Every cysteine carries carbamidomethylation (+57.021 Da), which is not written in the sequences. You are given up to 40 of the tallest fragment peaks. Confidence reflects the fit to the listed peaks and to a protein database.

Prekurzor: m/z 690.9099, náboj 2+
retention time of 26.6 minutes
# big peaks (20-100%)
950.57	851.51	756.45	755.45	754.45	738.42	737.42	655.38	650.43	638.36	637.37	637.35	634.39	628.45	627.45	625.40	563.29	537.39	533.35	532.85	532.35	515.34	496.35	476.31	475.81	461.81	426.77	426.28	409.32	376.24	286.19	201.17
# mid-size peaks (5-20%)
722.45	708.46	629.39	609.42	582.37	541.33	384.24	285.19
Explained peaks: 655.38 b7 | 950.57 b10 | 737.42 b8-NH3 | 754.45 b8 | 627.45 y6 | 201.17 y2-H2O | 637.37 b7-H2O | 738.42 b8-NH3 13C | 851.51 b9 | 609.42 y6-H2O | 708.46 y7-H2O
Best match: ELVNAGAVPVLVSL
ID confidence: 85%
Also possible: none of these (confidence 15%)
Modified residues: none
Elemental formula: C63H109N15O19
Mass error: +2.0 ppm
Bonds covered: 4 of 13
Protein: Vacuolar protein 8 (VAC8, P39968)
Location: 203-216
Cleavage: one end was not made by the enzyme
Order not fixed by the main ion series: E1-A7, L11-L14

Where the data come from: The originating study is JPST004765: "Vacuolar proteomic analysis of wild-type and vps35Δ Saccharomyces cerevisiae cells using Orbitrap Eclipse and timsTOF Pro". The sample comes from Saccharomyces cerevisiae. Experimental condition: strain: BY4741; material: isolated vacuoles; genotype: wild type; time: stationary phase. Digestion was done with trypsin. Fragment m/z values are accurate only to about 0.5.